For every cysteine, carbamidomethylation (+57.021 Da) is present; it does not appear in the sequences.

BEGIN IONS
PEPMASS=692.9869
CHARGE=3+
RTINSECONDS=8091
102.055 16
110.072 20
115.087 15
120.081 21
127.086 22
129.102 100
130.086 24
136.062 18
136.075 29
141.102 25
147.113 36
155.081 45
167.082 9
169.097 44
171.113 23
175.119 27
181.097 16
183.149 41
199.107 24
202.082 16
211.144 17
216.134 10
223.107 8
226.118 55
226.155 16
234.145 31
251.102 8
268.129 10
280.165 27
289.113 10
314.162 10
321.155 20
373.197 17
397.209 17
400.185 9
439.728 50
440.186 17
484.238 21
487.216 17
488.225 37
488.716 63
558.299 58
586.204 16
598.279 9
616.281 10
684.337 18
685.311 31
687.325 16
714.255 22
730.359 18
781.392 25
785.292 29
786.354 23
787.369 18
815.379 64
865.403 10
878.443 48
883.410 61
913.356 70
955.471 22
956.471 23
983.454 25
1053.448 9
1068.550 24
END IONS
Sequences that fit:
#1 RFS(+79.97)DQAAGPAIPTSNSYSK	0.99
PTMs: phosphorylation on S3 | Molecular formula: C86H134N25O33P | Theoretical neutral mass: 2075.9313 Da | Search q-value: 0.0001 | Measured neutral mass: 2075.939 Da
Annotated peaks: {"120.081": "immonium F", "129.102": "y1-H2O", "130.086": "y1-NH3", "136.075": "immonium Y", "147.113": "y1", "199.107": "y3++", "216.134": "y2-H2O", "226.118": "AGP internal", "234.145": "y2", "289.113": "SNS internal", "373.197": "b3-H3PO4", "397.209": "y3", "484.238": "y4", "487.216": "PTSNS internal", "488.225": "b4-H3PO4", "586.204": "b4", "598.279": "y5", "616.281": "b5-H3PO4", "685.311": "y6", "687.325": "b6-H3PO4", "714.255": "b5", "785.292": "b6", "786.354": "y7", "815.379": "b8-H3PO4", "865.403": "y8-H2O", "883.410": "y8", "913.356": "b8", "983.454": "b10-H3PO4"}

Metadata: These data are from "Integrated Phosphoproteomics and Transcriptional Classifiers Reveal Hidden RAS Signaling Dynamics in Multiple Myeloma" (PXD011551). Sample source (organism): Homo sapiens. Phosphoproteomics of human multiple myeloma cell lines to study RAS-related signaling. Here two lines, MM.1S and AMO-1, are profiled in three biological replicates each, label-free. Peptides were produced with trypsin as the protease. Acquisition: HCD on Q Exactive Plus.